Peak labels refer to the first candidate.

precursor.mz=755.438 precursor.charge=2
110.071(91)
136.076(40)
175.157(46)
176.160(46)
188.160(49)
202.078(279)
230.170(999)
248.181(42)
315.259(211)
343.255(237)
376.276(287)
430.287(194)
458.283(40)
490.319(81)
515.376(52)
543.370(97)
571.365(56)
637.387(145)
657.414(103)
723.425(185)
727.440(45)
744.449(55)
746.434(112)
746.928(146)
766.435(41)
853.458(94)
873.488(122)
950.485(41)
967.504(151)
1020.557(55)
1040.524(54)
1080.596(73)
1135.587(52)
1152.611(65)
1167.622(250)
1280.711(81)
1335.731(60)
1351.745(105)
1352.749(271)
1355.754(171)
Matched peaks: 376.28 -> y1 | 490.32 -> y2 | 637.39 -> y3 | 766.44 -> y4 | 853.46 -> y5 | 967.50 -> y6 | 1080.60 -> y7 | 1167.62 -> y8 | 343.26 -> b1 | 430.29 -> b2 | 543.37 -> b3 | 657.41 -> b4 | 744.45 -> b5 | 873.49 -> b6 | 1020.56 -> b7 | 950.49 -> y6-NH3 | 315.26 -> a1 | 515.38 -> a3 | 746.43 -> precursor-H2O^2+ | 746.93 -> precursor-NH3^2+ | 230.17 -> cleaved tag
Leading candidate: [+229.1629]-ISINSEFNK[+229.1629], secure
Molecular formula: C62[13C]8H114N14[15N]2O20
Matched intensity: 67%
Bond coverage: 8 of 8
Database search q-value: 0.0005
Source protein: DUF349 domain-containing protein (EU348_14245, A0A411DPI9)
Location: 499-507
Observed mass: 1508.861 Da

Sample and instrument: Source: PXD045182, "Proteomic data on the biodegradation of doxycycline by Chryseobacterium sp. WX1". Taxonomy: Chryseobacterium sp. P567. Experimental condition: strain: WX1; material: cells; time: 24 h; medium: doxycycline degradation medium. The protease used was trypsin. For these measurements the instrument was Orbitrap Exploris 480 and fragmentation was done by HCD.